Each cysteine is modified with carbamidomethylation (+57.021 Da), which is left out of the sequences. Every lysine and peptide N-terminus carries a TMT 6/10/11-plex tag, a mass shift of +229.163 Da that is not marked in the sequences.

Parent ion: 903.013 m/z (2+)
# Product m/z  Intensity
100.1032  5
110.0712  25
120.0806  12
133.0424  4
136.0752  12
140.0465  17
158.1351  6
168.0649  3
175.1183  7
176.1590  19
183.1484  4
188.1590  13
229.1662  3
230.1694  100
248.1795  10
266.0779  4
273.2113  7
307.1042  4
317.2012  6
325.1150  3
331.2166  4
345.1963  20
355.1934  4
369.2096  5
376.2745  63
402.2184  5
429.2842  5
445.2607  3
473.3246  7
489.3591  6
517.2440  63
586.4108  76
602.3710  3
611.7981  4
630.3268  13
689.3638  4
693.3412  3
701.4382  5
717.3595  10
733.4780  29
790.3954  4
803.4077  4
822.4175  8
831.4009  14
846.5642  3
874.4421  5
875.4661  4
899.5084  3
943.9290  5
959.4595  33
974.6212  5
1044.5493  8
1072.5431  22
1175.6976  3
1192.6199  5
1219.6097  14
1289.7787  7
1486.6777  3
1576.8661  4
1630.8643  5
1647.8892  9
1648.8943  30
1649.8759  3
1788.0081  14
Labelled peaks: F immonium = 120.0806, cleaved tag = 230.1694, a1 = 317.2012, b1 = 345.1963, y1 = 376.2745, b2 = 402.2184, y2 = 489.3591, b3 = 517.2440, y3 = 586.4108, b4 = 630.3268, a5 = 689.3638, b5 = 717.3595, y4 = 733.4780, a6 = 803.4077, b6 = 831.4009, y5 = 846.5642, b8 = 959.4595, y7 = 974.6212, a9 = 1044.5493, b9 = 1072.5431, y9 = 1175.6976, b10 = 1219.6097
Shortlist:
  DGDLSNAGIFPLK, near certain, 99%
PTMs: only the fixed ones
Chemical formula: C76[13C]8H135N17[15N]2O24
Monoisotopic mass: 1804.0136 Da
Bonds covered: 11 of 12
Source protein: LicD/FKTN/FKRP nucleotidyltransferase domain-containing protein (NEMVEDRAFT_v1g202976, A7RW07)
Residues: 298-310
Organism: Nematostella vectensis

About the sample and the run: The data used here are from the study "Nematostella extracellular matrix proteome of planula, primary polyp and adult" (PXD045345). The sample is from Nematostella vectensis. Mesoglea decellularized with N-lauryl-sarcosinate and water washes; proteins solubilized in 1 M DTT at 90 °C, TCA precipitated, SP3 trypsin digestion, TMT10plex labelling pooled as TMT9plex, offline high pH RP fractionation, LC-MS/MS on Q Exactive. Sample details: material: decellularized mesoglea (extracellular matrix). Peptides were produced with trypsin as the protease. MS instrument: Q Exactive.